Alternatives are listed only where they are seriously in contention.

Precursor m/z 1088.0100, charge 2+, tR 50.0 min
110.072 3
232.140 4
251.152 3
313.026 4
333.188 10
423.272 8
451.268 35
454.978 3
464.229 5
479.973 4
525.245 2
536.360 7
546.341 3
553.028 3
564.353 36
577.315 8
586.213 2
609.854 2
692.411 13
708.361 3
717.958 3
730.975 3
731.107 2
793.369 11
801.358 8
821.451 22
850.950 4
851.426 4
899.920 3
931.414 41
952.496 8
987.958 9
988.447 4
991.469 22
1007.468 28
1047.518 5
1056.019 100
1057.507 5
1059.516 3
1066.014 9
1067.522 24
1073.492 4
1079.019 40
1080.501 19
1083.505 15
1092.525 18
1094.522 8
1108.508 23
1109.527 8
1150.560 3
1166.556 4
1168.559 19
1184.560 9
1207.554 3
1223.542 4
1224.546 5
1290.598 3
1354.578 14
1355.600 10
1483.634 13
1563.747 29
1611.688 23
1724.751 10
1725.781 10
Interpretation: ISIHIQEMDTPGEM[Oxidation]LMTGR, 90%
Theoretical neutral mass: 2174.0170 Da
From protein: Myosin light chain kinase 3 (MYLK3, Q32MK0)
Organism: Homo sapiens
Measured neutral mass: 2174.005 Da
Residues the ladder does not order: I1-S2, P11-M14, G18-R19
Annotation: 110.072 -> immonium H, 232.140 -> y2, 251.152 -> internal IH, 333.188 -> y3, 423.272 -> a4, 451.268 -> b4, 464.229 -> y4, 536.360 -> a5, 546.341 -> b5-H2O, 564.353 -> b5, 577.315 -> y5, 692.411 -> b6, 821.451 -> b7, 931.414 -> y16++, 952.496 -> b8, 987.958 -> y17++, 1007.468 -> y9, 1056.019 -> p-CH4SO++, 1067.522 -> b9, 1079.019 -> p-H2O++, 1108.508 -> y10, 1150.560 -> b10-H2O, 1168.559 -> b10, 1223.542 -> y11, 1224.546 -> y11 M+1, 1354.578 -> y12, 1483.634 -> y13, 1611.688 -> y14, 1724.751 -> y15

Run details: This sample is of Homo sapiens origin. Proteins were subjected to digestion with trypsin. Fragmentation method: HCD.